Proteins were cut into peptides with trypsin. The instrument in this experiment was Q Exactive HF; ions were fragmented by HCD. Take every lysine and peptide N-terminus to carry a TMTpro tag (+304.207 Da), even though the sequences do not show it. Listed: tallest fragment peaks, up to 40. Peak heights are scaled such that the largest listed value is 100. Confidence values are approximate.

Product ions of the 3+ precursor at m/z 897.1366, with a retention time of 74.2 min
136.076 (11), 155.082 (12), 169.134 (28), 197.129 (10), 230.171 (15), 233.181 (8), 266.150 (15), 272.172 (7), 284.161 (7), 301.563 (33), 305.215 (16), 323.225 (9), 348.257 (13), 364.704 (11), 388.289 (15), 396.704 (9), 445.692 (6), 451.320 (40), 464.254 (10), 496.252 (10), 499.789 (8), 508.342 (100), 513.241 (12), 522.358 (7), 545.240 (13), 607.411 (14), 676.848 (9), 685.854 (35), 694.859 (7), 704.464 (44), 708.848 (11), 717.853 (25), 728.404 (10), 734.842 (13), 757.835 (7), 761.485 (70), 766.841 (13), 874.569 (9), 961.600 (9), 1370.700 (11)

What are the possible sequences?
#1 RM[+15.9949]S[+79.9663]DAQVQTDPVSIGPVGK (confidence 99%)

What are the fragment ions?
y1 at 451.320; y2 at 508.342; y3 at 607.411; y4 at 704.464; y5 at 761.485; y6 at 874.569; y7 at 961.600; b4++ at 445.692; b6++ at 545.240; b10++ at 766.841; b4-H3PO4++ at 396.704; b6-H3PO4++ at 496.252; b10-H3PO4++ at 717.853; b10-H2O++ at 757.835; internal GP at 155.082; internal PV-CO at 169.134; internal PV at 197.129; internal PVS-H2O at 266.150; internal PVS at 284.161; cleaved tag at 305.215

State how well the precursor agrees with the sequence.
Compared with the calculated m/z (897.1340), the error amounts to +2.8 ppm.

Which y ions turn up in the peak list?
y1, y2, y3, y4, y5, y6 and y7.

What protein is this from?
Breast carcinoma-amplified sequence 1 homolog (Bcas1, Q80YN3), residues 613 to 631.